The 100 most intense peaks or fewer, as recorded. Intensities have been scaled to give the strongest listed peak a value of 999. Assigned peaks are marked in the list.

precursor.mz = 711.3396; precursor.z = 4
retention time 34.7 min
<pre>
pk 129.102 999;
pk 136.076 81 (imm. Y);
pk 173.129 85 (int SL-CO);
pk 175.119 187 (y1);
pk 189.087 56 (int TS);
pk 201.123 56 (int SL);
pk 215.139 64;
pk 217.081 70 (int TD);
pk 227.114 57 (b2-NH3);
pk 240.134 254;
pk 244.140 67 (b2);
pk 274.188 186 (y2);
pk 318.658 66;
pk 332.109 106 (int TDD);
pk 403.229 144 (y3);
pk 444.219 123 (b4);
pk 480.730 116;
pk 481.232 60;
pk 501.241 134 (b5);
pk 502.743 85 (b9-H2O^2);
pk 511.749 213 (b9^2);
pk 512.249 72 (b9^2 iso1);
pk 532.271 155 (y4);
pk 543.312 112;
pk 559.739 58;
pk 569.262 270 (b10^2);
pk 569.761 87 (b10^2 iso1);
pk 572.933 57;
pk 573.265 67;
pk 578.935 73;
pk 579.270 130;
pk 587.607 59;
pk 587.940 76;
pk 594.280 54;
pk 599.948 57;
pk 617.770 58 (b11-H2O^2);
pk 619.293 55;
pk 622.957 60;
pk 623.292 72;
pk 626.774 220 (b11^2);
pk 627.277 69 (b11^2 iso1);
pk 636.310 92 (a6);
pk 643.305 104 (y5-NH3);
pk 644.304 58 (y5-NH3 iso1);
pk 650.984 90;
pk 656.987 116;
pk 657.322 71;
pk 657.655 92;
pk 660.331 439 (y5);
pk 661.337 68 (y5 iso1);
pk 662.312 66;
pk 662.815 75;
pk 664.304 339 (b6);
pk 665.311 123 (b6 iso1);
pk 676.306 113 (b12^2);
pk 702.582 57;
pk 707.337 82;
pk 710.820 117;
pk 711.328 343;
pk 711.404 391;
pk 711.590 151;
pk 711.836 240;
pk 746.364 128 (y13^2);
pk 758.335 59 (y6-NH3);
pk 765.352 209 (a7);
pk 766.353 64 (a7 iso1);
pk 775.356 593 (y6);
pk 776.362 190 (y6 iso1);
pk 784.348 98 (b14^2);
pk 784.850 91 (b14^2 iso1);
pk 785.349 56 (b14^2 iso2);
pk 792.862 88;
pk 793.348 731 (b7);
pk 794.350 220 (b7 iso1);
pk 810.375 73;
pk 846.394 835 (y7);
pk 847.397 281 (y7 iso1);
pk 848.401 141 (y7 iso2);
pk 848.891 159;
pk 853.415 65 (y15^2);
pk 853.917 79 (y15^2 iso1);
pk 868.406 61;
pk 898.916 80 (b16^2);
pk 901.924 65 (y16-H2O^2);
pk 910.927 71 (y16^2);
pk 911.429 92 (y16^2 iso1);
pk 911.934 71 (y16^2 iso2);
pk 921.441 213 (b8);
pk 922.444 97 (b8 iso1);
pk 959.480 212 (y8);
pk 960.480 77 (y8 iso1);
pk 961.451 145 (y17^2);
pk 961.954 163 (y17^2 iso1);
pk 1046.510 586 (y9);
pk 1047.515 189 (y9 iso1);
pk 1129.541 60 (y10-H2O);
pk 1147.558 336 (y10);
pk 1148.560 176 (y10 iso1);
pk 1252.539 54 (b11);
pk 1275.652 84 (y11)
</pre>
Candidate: SRAEGYEKTDDVSEKTSLADQEEVR
Probability correct: 99%
Precursor error: +1.0 ppm
Matched intensity: 69%
Source protein: Phospholipid-transporting ATPase IA (ATP8A1, Q9Y2Q0)
Organism: Homo sapiens
Observed mass: 2841.329 Da
Order taken from the database: S1-R2, A3-E4, S13-E14

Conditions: The specimen is from Homo sapiens. Conditions of this sample: clinical group: histologically normal; time: adult; material: frontal cortex; extract: basic reversed-phase peptide fractionation; method: basic reversed-phase fractionation, LTQ Orbitrap Elite; fraction: 03. Enzymatic digestion was performed using trypsin. Fragmentation | HCD.